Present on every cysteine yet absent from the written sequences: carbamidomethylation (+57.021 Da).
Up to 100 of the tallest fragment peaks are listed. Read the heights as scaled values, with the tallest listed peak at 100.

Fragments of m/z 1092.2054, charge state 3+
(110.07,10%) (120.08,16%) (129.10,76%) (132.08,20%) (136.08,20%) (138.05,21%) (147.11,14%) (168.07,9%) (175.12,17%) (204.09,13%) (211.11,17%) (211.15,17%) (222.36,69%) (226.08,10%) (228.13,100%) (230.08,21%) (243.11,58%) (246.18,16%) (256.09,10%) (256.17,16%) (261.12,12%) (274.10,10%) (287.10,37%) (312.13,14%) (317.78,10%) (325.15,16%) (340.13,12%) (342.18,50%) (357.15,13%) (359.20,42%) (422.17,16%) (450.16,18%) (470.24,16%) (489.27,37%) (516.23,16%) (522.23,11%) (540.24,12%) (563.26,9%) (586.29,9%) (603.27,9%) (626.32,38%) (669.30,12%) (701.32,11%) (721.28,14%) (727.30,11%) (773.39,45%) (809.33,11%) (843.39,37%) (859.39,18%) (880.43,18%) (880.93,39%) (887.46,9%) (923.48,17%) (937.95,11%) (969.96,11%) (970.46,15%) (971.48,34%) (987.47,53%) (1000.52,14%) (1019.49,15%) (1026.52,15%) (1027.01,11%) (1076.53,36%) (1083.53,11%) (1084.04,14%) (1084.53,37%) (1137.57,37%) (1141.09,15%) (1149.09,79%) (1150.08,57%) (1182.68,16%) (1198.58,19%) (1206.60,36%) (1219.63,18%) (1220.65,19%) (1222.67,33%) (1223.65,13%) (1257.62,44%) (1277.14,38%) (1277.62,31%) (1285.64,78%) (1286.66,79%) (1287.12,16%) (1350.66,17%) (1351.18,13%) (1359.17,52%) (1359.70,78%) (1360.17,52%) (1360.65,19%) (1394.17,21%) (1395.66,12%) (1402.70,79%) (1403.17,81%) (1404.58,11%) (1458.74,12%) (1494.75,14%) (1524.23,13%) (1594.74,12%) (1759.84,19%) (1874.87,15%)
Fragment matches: 228.13 (b2), 1402.70 (y24++), 1149.09 (y19++), 1285.64 (y22++), 129.10 (y1-H2O), 987.47 (y16++), 1359.17 (y23++), 342.18 (b3), 773.39 (y6), 880.93 (y14++ iso1), 626.32 (y5), 1277.14 (y22-NH3++), 489.27 (y4), 1137.57 (y9), 1206.60 (y20++), 1394.17 (y24-NH3++), 1759.84 (y14), 880.43 (y14++), 211.11 (b2-NH3), 1350.66 (y23-NH3++), 246.18 (y2), 470.24 (b4), 120.08 (imm F), 325.15 (b3-NH3), 1874.87 (y15), 1000.52 (y8), 1494.75 (y12), 147.11 (y1), 1084.04 (y18-NH3++), 357.15 (int(NNQ)), 1395.66 (y11), 540.24 (b5-NH3), 1083.53 (y18-H2O++), 937.95 (y15++), 110.07 (imm H), 256.09 (int(GTD-H2O)), 274.10 (int(GTD))
Interpretation: LNNQSFGTDLPLVDHQVEEHNIFHNEVK isolated at M+1 (fairly high, 90%)
Modified residues: none
Chemical formula: C144H217N41O47
Calculated mass: 3272.5851 Da
Measured neutral mass: 3273.594 Da (M+1 peak)
Order not fixed by the main ion series: L1-N2, G7-T8, L10-L12, H15-Q16, N21-I22, N25-E26

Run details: The sample was prepared from Homo sapiens. Experimental condition: material: liver tissue; method: LC-MS/MS, Q Exactive HF. Proteins were digested with trypsin. The peptide ions were fragmented by HCD.